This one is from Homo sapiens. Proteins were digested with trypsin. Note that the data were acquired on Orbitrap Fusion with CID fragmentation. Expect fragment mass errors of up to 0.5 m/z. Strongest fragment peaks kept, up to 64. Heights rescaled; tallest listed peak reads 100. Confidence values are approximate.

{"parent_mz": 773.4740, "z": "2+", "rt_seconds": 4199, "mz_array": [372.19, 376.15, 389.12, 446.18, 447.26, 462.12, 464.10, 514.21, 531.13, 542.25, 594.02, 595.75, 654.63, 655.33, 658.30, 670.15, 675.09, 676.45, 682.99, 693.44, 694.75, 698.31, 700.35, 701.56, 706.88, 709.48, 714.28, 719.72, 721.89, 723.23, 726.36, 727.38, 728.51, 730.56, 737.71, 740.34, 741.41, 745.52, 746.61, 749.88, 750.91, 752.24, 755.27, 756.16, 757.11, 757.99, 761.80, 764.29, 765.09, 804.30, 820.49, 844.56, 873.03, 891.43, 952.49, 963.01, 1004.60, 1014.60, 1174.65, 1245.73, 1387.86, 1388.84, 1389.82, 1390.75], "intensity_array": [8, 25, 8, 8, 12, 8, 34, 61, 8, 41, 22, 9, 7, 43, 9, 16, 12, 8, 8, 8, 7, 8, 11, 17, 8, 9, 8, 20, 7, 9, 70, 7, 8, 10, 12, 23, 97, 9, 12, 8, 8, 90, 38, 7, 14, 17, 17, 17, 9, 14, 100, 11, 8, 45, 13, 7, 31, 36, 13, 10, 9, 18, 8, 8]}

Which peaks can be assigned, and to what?
y1 +K[TMT6plex] 376.15
y2 +A 447.26
y4 +EF 723.23
y5 +P 820.49
y6 +A 891.43
y6(2+) 446.18
y7 +L 1004.60
y8 +K[Acetyl] 1174.65
y9 +A 1245.73
b2 +[TMT6plex]-AA 372.19
b3 +K[Acetyl] 542.25
b4 +L 655.33
b5 +A 726.36
b7 +PE 952.49
a3 514.21
p-H2O(2+) 764.29
b5 isotope 727.38

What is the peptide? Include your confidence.
[TMT6plex]-AAK[Acetyl]LAPEFAK[TMT6plex] (confidence 0.99)

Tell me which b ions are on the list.
b2, b3, b4, b5 and b7.

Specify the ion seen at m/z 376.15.
You are looking at y1 at m/z 376.15, which corresponds to the last residue (K), charge 1+.